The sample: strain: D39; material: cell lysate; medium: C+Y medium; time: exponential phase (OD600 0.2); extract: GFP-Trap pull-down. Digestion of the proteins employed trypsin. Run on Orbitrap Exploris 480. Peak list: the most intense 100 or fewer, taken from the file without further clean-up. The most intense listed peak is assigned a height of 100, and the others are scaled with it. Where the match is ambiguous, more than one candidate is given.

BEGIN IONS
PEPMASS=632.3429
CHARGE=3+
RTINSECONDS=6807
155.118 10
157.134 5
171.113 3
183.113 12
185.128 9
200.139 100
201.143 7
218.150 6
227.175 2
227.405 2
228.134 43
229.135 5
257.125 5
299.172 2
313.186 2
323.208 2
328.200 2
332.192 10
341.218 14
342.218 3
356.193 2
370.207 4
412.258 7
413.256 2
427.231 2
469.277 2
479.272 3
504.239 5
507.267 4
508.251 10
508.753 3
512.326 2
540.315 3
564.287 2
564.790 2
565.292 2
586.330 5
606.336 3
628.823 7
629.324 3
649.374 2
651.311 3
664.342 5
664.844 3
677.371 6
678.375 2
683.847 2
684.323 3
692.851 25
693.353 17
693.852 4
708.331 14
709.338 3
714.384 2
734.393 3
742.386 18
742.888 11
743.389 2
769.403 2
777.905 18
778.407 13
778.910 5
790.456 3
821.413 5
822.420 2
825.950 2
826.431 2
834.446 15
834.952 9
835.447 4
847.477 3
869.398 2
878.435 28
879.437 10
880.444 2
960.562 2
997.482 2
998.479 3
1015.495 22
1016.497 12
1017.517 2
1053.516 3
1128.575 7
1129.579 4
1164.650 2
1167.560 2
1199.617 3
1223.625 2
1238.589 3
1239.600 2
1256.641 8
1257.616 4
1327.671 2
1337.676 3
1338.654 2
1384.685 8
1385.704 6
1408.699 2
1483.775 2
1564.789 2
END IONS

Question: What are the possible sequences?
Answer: NIIAVGAGALHGLGFGDNAK
Assignment confidence: near certain, 99%

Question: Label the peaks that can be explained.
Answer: 157.134 internal IA-28 | 171.113 internal AV | 185.128 internal IA | 200.139 a2 | 201.143 a2 isotope | 218.150 y2 | 227.175 internal II | 228.134 b2 | 257.125 internal GAGA | 299.172 internal AVGA | 313.186 internal AGAL | 323.208 b3-18 | 332.192 y3 | 341.218 b3 | 342.218 b3 isotope | 412.258 b4 | 504.239 y5 | 508.251 y10^2 | 508.753 y10^2 isotope | 628.823 y13^2 | 629.324 y13^2 isotope | 651.311 y6 | 664.342 y14^2 | 664.844 y14^2 isotope | 683.847 y15-18^2 | 692.851 y15^2 | 693.353 y15^2 isotope | 693.852 y15^2 2nd isotope | 708.331 y7 | 709.338 y7 isotope | 742.386 y16^2 | 742.888 y16^2 isotope | 743.389 y16^2 2nd isotope | 777.905 y17^2 | 778.407 y17^2 isotope | 778.910 y17^2 2nd isotope | 821.413 y8 | 822.420 y8 isotope | 834.446 y18^2 | 834.952 y18^2 isotope | 835.447 y18^2 2nd isotope | 878.435 y9 | 879.437 y9 isotope | 880.444 y9 2nd isotope | 997.482 y10-18 | 1015.495 y10 | 1016.497 y10 isotope | 1128.575 y11 | 1129.579 y11 isotope | 1199.617 y12 | 1256.641 y13 | 1327.671 y14 | 1384.685 y15 | 1483.775 y16